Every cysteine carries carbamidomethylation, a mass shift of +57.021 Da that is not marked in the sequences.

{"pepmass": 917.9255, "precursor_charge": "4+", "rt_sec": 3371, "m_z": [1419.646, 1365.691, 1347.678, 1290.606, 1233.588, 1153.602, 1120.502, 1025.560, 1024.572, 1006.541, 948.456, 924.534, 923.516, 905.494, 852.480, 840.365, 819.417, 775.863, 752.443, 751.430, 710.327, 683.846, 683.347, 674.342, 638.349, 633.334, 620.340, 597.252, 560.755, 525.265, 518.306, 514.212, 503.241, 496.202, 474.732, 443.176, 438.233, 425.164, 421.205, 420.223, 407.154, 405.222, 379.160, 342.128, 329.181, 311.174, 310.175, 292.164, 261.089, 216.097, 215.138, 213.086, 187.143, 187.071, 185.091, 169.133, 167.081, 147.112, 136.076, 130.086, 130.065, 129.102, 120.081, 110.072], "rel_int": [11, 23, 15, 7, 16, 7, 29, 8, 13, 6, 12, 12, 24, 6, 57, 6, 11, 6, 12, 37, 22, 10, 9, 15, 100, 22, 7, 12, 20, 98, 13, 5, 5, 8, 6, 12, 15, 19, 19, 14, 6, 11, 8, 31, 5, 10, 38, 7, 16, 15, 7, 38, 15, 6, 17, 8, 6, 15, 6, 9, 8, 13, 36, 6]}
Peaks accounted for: {"110.072": "imm(H)", "120.081": "imm(F)", "129.102": "y1-H2O+", "130.086": "y1-NH3+", "136.076": "imm(Y)", "147.112": "y1+", "169.133": "a2+", "185.091": "int(PN(deam)-CO)", "187.071": "int(EG)", "187.143": "int(TI-CO)", "213.086": "int(PN(deam))", "215.138": "int(TI)", "216.097": "int(SQ)", "261.089": "int(EM)", "292.164": "y2-H2O+", "310.175": "y2+", "329.181": "int(ISQ)", "342.128": "int(PN(deam)E)", "379.160": "int(SQY)", "405.222": "b4+", "420.223": "y3-H2O+", "421.205": "y3-NH3+", "438.233": "y3+", "443.176": "int(PN(deam)ET)", "474.732": "b8++", "503.241": "b9++", "514.212": "int(PN(deam)ETA)", "518.306": "b5+", "525.265": "y4+", "560.755": "b10++", "620.340": "y5-H2O+", "633.334": "b6+", "638.349": "y5+", "674.342": "y12-H2O++", "683.347": "y12++", "683.846": "y12++ 13C", "710.327": "b13++", "751.430": "y6+", "819.417": "b7+", "840.365": "b15++", "852.480": "y7+", "923.516": "y8+", "948.456": "b8+", "1006.541": "y9-H2O+", "1024.572": "y9+", "1120.502": "b10+", "1153.602": "y10+", "1233.588": "b11+", "1290.606": "b12+", "1347.678": "y12-H2O+", "1365.691": "y12+", "1419.646": "b13+"}
ID: PVAHIDWEGDLGEMESTTTSFPN(deam)ETATIISQYK
Conf.: secure
Calculated monoisotopic mass: 3667.6876 Da | Matched intensity: 90% | Cleavages seen: 22 of 32 | Neutral mass: 3667.673 Da

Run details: Sampled organism(s): Homo sapiens. Enzymatic digestion was performed using trypsin. The experiment used HCD for fragmentation.